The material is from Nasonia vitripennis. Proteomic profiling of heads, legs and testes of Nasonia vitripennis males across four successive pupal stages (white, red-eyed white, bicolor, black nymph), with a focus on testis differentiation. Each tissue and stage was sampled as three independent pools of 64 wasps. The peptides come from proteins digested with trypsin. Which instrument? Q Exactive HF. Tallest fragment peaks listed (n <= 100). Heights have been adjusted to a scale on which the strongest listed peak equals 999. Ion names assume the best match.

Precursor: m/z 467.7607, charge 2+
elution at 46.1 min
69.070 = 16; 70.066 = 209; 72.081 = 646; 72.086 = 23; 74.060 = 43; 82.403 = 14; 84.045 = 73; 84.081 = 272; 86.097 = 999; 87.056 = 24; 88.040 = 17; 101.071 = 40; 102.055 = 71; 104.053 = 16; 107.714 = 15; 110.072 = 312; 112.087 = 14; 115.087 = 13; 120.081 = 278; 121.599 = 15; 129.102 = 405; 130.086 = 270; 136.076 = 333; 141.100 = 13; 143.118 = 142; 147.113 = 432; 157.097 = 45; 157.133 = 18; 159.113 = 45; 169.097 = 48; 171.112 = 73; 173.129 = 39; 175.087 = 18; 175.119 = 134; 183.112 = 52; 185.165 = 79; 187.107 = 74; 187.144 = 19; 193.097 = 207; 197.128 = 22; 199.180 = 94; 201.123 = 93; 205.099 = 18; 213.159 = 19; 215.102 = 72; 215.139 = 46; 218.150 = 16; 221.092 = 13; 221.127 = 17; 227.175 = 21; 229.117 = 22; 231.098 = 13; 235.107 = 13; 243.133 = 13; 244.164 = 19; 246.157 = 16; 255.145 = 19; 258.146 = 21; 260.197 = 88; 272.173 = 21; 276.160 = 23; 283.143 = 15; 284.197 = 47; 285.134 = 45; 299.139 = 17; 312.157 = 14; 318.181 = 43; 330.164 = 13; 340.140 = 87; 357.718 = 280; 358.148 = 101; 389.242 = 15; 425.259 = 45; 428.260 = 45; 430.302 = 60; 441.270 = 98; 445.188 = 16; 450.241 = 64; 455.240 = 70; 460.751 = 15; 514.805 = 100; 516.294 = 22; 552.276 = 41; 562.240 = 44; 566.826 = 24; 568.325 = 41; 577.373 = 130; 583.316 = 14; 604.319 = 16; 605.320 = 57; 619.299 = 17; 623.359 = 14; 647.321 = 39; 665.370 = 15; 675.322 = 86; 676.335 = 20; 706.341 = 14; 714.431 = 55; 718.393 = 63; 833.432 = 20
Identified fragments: 147.113 y1 | 260.197 y2 | 430.302 y4 | 577.373 y5 | 714.431 y6 | 357.718 y6(2+) | 221.092 b2 | 358.148 b3 | 562.240 b5 | 675.322 b6 | 129.102 y1-H2O | 130.086 y1-NH3 | 340.140 b3-H2O | 193.097 a2 | 143.118 int(GL-CO) | 171.112 int(GL) | 199.180 int(LL-CO) | 205.099 int(FG) | 227.175 int(LL) | 284.197 int(GLL) | 285.134 int(HF) | 318.181 int(FGL) | 455.240 int(HFGL) | 84.081 imm(K-NH3) | 86.097 imm(L/I) | 110.072 imm(H) | 120.081 imm(F) | 136.076 imm(Y)
Peptide call: GYHFGLLK
ID confidence: 0.99
Competing matches: nothing close
Molecular formula: C46H67N11O10
Bond coverage: 6 of 7
Source protein: Voltage-dependent anion-selective channel protein 3 (100120516, A0A7M7GKF6)
Residues: 20-27
Taxon: Nasonia vitripennis
Residues whose order the peaks leave open: G1-Y2